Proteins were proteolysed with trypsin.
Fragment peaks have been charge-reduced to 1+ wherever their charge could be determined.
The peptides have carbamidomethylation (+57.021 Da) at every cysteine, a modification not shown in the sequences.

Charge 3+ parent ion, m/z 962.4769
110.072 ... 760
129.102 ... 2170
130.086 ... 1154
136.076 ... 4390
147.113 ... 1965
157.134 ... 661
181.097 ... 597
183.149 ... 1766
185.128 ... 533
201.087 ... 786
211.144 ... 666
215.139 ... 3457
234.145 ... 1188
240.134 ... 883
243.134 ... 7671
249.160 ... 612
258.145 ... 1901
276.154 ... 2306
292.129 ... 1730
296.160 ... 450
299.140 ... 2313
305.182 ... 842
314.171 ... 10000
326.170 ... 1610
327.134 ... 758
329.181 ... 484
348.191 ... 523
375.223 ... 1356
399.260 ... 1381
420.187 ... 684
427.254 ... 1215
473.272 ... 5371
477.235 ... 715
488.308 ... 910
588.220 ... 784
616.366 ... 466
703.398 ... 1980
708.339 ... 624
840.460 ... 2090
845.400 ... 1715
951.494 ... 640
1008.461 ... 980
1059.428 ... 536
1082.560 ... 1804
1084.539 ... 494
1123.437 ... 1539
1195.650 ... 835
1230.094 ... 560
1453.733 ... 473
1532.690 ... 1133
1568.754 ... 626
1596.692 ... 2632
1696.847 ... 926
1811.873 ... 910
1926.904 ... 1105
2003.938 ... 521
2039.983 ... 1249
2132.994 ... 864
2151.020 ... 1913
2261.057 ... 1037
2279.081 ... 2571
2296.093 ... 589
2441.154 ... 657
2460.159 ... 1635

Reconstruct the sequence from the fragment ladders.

Precursor m/z 962.4769, charge 3+, neutral mass 2884.409 Da.

The y ladder begins at 19.018 (water plus a proton) and is read from the C-terminus:
y1 147.113: +128.095 = K
y2 276.154: +129.041 = E
y3 375.223: +99.069 = V
y4 488.308: +113.085 = L/I
y5 616.366: +128.058 = Q
y6 703.398: +87.032 = S
y7 840.460: +137.062 = H
y9 1082.560: +242.100 = perhaps N + Q (order unknown)
y10 1195.650: +113.090 = L/I
y12 1453.733: +258.083 = possibly E + E
y13 1568.754: +115.021 = D
y14 1696.847: +128.093 = K
y15 1811.873: +115.026 = D
y16 1926.904: +115.031 = D
y17 2039.983: +113.079 = L/I
y19 2296.093: +256.110 = possibly Q + Q
Last y ion to MH+: 589.32 = an unassigned stretch

b ladder as read from the N-terminus, with a proton (1.007) as the base:
b2 243.134: +242.127 = perhaps E + L/I, or K + N (order unknown)
b3 314.171: +71.037 = A
b4 427.254: +113.083 = L/I

Between the cleavages of b 427.254 and y 2296.093, by the precursor mass: 163.08 = Y

Sequence with mass gaps: [242.127 Da]ALY[256.110 Da]LDDKD[258.083 Da]L[242.100 Da]HSQLVEK. Each L may be isoleucine.

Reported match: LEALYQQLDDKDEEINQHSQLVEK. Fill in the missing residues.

The gap of 242.127 is LE, calculated 242.127.
The gap of 256.110 is QQ, calculated 256.117.
The gap of 258.083 is EE, calculated 258.085.
The gap of 242.100 is NQ, calculated 242.102.
Total: 2884.409 Da calculated, 2884.409 Da from the precursor.

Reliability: 0.99
Interpreted peaks:
147.113 y(1)
276.154 y(2)
375.223 y(3)
488.308 y(4)
616.366 y(5)
703.398 y(6)
840.460 y(7)
1082.560 y(9)
1195.650 y(10)
1453.733 y(12)
1568.754 y(13)
1696.847 y(14)
1811.873 y(15)
1926.904 y(16)
2039.983 y(17)
1084.539 y(18) 2+
2296.093 y(19)
1230.094 y(20) 2+
243.134 b(2)
314.171 b(3)
427.254 b(4)
129.102 y(1)-H2O
130.086 y(1)-NH3
258.145 y(2)-H2O
951.494 y(8)-NH3
2151.020 y(18)-NH3
2279.081 y(19)-NH3
2441.154 y(20)-H2O
296.160 b(3)-H2O
708.339 b(12)-NH3 2+
215.139 a(2)
399.260 a(4)
157.134 internal AL-CO
185.128 internal AL
201.087 internal EA
292.129 internal YQ
329.181 internal SQL
348.191 internal ALY
420.187 internal YQQ
477.235 internal EALY
110.072 immonium H
136.076 immonium Y